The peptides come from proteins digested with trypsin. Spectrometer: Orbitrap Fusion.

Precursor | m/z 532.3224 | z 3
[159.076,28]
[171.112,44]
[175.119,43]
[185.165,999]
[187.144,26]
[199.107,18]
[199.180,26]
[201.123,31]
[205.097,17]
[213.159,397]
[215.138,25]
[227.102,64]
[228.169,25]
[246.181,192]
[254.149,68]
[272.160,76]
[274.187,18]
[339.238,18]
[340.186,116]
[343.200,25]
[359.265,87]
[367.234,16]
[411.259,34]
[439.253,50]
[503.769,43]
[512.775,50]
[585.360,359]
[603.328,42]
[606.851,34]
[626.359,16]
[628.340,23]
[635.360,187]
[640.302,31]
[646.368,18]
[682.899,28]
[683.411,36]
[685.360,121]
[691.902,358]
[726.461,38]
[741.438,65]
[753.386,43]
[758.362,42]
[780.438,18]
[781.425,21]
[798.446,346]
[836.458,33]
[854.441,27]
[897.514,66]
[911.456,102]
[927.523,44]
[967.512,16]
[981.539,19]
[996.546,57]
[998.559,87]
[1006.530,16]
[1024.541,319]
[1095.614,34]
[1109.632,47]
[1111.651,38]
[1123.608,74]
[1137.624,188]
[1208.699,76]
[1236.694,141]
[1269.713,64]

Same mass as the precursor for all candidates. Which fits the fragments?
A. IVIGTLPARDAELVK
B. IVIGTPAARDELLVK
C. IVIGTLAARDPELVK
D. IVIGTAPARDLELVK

Choice C, IVIGTLAARDPELVK. Matches (b and y ions) = 11 for A, 11 for B, 13 for C and 10 for D.

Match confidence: 99%
Matched peaks:
185.17: a(2)
213.16: b(2)
585.36: y(5)
691.90: y(13)++
246.18: y(2)
635.36: y(12)++
1236.69: b(12)
340.19: int(PEL)
998.56: y(9)
359.27: y(3)
272.16: int(IGT)
1208.70: a(12)
254.15: int(IGT-H2O)
741.44: y(14)++
227.10: int(PE)
1269.71: y(12)
439.25: int(PELV)
171.11: int(IG)
927.52: y(8)
1111.65: y(10)
606.85: y(11)++
159.08: int(GT)
682.90: y(13)-H2O++
187.14: int(TL-CO)
228.17: y(2)-H2O
215.14: int(TL)
981.54: y(9)-NH3
199.11: int(PE-CO)
626.36: y(12)-H2O++